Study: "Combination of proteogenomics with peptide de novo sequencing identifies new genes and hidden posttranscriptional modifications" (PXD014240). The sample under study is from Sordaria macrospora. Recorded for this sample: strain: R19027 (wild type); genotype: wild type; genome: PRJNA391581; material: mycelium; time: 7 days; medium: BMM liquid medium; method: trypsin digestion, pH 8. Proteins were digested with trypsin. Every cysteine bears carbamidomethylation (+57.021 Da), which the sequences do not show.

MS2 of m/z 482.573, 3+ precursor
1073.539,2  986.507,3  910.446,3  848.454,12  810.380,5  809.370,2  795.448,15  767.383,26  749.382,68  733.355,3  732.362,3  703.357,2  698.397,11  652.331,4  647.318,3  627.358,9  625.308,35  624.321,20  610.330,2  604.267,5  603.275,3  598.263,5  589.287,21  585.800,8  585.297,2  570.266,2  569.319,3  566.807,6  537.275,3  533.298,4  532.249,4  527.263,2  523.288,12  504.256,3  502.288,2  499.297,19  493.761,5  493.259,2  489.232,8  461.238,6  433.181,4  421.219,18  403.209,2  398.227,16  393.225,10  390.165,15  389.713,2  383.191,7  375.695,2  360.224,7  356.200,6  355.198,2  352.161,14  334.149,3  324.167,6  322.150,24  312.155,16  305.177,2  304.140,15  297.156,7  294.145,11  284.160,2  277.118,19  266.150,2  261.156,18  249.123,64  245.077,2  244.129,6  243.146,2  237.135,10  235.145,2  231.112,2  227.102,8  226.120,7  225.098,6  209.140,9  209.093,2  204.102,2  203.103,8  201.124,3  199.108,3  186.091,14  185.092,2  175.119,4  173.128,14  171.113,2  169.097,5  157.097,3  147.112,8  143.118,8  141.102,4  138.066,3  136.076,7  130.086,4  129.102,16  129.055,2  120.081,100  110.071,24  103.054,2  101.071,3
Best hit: FEPSHVPEYVNK
Posterior probability: 0.99
Formula: C67H96N16O20
Share of listed intensity explained: 51%
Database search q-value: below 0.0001
Stretches of unproven order: F1-E2, P3-S4
Ions assigned: 110.071 [Imm-H], 120.081 [Imm-F], 129.102 [y1-H2O], 130.086 [y1-NH3], 136.076 [Imm-Y], 147.112 [y1], 243.146 [y2-H2O], 244.129 [y2-NH3], 249.123 [a2], 261.156 [y2], 277.118 [b2], 304.140 [int. PSH-H2O], 322.150 [int. PSH], 324.167 [int. SHV], 360.224 [y3], 390.165 [int. PEY], 421.219 [int. PSHV], 489.232 [int. VPEY], 493.259 [y8^2+], 523.288 [y4], 570.266 [a5], 585.297 [y10^2+], 598.263 [b5], 603.275 [int. PEYVN], 647.318 [int. PSHVPE], 652.331 [y5], 732.362 [y6-NH3], 749.382 [y6], 848.454 [y7]